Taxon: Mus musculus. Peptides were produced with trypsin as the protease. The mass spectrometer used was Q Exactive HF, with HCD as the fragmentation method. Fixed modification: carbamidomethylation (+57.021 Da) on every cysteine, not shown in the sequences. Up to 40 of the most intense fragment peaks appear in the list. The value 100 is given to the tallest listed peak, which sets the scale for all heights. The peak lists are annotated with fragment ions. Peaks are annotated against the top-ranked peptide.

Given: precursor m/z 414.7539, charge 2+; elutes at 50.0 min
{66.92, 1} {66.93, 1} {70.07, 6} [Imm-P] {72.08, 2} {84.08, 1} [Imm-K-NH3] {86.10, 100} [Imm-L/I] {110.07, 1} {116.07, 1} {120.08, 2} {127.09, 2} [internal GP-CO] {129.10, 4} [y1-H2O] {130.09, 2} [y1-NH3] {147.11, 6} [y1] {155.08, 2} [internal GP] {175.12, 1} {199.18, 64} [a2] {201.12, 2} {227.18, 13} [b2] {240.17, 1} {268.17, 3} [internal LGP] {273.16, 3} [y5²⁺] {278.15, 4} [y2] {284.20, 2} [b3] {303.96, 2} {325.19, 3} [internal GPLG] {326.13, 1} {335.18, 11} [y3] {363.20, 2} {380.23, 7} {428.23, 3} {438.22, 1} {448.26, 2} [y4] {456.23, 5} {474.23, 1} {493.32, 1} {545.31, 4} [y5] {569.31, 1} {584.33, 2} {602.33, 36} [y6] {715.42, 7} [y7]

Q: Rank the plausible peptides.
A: LLGPLGMK
Confidence in the match: 99%
Other possibilities: nothing close

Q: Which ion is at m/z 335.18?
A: You are looking at y3 at m/z 335.18, which corresponds to the last 3 residues (GMK), charge 1+.

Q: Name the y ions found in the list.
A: y1, y2, y3, y4, y5, y6 and y7.

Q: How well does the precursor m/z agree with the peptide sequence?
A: With a calculated m/z of 414.7542, the error comes to -0.8 ppm.